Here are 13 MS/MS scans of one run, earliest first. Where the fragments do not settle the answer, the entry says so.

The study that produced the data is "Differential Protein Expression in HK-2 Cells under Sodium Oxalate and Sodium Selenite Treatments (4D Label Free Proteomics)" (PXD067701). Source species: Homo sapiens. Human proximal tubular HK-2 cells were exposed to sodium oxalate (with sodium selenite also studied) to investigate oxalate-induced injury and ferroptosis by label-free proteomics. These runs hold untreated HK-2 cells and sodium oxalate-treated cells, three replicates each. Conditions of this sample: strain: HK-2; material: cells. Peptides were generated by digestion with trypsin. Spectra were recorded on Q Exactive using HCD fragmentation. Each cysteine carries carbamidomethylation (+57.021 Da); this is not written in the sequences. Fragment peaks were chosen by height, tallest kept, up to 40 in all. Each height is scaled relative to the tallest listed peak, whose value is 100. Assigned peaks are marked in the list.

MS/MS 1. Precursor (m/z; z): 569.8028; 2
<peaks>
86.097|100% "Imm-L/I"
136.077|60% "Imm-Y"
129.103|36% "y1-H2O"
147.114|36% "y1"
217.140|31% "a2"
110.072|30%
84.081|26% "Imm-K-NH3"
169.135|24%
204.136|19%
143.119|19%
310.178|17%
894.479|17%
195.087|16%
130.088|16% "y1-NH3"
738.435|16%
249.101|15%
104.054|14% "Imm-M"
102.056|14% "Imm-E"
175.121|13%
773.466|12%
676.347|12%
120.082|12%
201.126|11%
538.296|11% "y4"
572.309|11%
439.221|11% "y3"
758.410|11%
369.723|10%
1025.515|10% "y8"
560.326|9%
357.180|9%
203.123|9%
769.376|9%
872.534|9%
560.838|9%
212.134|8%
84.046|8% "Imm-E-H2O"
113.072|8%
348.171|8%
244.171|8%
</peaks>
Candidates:
* IMNEIVYEK: toss-up

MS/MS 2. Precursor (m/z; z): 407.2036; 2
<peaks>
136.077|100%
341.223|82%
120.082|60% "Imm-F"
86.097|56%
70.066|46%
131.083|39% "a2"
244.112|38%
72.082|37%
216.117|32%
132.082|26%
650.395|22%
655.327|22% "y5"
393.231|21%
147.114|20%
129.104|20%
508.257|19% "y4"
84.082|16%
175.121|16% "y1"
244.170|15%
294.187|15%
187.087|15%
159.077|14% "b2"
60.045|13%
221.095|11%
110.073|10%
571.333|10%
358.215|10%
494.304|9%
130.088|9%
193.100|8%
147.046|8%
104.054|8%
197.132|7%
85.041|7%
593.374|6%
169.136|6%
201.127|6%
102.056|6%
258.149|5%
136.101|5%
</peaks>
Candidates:
* TGFFDAR: long shot

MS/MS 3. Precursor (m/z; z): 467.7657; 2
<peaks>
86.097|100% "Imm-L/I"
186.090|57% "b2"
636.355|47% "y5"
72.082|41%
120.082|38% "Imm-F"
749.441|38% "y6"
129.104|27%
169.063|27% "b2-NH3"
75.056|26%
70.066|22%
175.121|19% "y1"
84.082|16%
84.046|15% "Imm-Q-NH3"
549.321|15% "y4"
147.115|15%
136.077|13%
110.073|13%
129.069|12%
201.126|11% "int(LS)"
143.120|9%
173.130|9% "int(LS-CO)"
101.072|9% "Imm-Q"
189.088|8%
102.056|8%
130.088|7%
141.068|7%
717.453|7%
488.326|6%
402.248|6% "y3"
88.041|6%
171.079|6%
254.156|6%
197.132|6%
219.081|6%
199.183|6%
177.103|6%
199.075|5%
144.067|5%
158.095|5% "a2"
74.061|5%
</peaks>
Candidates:
* GQLSFNLR: near certain

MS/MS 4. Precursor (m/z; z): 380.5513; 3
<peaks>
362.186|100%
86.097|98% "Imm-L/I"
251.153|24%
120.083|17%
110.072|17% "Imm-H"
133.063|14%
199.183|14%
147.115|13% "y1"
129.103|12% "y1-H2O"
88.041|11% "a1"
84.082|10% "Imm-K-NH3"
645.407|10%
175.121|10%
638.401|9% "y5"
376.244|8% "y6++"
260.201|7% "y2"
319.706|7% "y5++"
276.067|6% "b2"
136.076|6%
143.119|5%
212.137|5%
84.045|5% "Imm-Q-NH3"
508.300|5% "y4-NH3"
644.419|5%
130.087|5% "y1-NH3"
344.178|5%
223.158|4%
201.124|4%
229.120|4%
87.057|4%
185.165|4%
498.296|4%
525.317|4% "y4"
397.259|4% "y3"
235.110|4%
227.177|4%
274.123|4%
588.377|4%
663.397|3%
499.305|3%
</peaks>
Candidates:
* DCLLLQHLK: near certain

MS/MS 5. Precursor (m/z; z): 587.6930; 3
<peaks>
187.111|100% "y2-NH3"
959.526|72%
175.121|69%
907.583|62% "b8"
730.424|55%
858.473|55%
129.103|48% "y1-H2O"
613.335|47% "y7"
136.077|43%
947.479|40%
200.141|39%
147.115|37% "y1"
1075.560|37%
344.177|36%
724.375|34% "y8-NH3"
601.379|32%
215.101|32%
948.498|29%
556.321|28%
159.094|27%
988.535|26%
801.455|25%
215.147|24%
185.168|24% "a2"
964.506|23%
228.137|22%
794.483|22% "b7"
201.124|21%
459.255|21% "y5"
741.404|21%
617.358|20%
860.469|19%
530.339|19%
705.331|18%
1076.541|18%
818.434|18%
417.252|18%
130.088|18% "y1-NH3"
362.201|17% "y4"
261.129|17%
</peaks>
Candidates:
* VLQRPLSLIQGPPGTGK: very likely

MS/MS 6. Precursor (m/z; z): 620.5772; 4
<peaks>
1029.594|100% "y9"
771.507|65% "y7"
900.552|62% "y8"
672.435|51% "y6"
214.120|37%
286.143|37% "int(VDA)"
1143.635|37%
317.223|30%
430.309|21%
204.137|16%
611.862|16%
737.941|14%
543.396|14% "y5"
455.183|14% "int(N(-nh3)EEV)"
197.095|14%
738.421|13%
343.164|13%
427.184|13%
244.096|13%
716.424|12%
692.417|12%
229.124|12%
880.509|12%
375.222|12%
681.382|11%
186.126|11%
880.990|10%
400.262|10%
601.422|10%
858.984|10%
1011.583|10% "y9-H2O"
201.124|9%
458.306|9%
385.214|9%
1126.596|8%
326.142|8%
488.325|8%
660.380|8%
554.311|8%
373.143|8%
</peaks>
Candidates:
* DPAQPKESSKVDAN(-nh3)EEVEALIVK: long shot
* DPAQ(-nh3)PKESSKVDANEEVEALIVK: long shot

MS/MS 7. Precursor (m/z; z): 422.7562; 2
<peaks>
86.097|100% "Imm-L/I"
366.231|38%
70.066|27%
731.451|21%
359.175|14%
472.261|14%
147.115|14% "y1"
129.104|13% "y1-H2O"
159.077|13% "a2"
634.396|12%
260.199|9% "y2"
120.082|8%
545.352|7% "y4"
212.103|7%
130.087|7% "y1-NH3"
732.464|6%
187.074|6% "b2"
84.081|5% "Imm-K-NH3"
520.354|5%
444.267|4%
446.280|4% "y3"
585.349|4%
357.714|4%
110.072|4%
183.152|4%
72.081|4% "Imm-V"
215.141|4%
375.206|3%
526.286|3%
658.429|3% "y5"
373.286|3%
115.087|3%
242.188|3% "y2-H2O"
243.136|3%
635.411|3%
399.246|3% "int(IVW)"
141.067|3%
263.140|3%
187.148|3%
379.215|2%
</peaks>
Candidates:
* DAIVWLK: near certain

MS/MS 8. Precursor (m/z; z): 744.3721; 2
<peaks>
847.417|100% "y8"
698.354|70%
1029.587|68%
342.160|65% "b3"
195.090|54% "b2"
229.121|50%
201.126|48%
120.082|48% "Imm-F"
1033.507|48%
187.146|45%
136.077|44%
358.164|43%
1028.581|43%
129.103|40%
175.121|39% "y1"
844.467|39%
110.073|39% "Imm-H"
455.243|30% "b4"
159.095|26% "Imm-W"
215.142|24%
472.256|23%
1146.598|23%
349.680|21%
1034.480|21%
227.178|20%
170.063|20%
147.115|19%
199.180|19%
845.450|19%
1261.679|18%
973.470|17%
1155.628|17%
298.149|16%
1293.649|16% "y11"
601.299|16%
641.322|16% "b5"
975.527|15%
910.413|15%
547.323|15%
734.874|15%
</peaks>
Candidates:
* GHFLWPGFGENAR: very likely

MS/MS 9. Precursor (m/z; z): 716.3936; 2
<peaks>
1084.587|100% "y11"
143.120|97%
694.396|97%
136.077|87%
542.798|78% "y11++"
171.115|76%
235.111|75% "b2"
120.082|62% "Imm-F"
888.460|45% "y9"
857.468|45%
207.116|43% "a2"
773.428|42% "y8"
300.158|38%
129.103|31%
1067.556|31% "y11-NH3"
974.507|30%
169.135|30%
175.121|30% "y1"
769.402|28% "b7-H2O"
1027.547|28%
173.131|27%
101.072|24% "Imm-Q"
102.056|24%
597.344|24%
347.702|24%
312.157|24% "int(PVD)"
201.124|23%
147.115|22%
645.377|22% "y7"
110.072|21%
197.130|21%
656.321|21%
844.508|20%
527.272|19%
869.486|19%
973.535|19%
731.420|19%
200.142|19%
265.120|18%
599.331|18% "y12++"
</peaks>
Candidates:
* SFLPVDQGGSLVGR: very likely

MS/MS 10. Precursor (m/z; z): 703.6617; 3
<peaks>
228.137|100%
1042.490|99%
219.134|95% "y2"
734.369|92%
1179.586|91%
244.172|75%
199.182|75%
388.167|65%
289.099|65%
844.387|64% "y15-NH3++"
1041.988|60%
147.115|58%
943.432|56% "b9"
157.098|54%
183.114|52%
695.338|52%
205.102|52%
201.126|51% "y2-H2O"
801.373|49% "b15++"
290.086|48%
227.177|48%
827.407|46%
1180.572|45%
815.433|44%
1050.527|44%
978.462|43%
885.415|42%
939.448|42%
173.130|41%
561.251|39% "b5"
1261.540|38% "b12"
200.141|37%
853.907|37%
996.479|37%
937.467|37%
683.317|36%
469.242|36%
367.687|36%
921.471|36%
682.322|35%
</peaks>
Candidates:
* GEMSRPGEVCSALNLCESL: very likely

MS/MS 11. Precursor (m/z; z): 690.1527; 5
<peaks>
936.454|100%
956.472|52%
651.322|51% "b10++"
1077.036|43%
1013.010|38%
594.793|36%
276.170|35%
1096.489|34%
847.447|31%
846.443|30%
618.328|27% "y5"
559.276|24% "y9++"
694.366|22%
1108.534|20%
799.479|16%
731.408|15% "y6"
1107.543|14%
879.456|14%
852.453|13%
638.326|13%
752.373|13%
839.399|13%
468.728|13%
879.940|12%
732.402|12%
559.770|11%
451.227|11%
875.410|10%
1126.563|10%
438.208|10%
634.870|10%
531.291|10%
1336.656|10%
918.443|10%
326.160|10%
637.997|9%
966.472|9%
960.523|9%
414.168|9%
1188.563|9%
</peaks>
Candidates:
* SYNFDQYRKVFTHSSLLNQQEEIDIWGK selected as M+1: toss-up

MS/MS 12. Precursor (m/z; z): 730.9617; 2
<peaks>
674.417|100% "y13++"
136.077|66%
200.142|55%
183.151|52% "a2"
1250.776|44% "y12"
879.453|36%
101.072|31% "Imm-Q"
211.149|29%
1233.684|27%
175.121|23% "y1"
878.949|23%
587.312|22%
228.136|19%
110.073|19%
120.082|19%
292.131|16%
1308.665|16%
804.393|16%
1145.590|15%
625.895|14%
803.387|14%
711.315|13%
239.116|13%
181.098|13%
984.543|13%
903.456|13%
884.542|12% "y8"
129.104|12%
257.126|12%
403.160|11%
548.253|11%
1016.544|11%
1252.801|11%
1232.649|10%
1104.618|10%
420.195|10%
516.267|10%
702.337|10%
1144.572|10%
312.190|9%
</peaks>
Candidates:
* IPPGLVNGLALQLR: toss-up

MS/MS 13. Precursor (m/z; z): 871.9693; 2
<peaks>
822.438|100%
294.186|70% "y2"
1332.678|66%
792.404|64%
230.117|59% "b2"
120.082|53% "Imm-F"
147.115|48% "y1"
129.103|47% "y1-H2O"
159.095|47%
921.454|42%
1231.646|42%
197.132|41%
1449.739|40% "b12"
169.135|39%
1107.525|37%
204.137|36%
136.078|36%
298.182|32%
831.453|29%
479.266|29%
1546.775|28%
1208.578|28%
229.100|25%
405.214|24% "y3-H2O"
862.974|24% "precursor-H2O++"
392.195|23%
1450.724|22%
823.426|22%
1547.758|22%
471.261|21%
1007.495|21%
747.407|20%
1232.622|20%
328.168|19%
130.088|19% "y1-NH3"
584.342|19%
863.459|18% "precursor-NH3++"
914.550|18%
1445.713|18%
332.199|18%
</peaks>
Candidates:
* QTLHQKPTEEKEFK: toss-up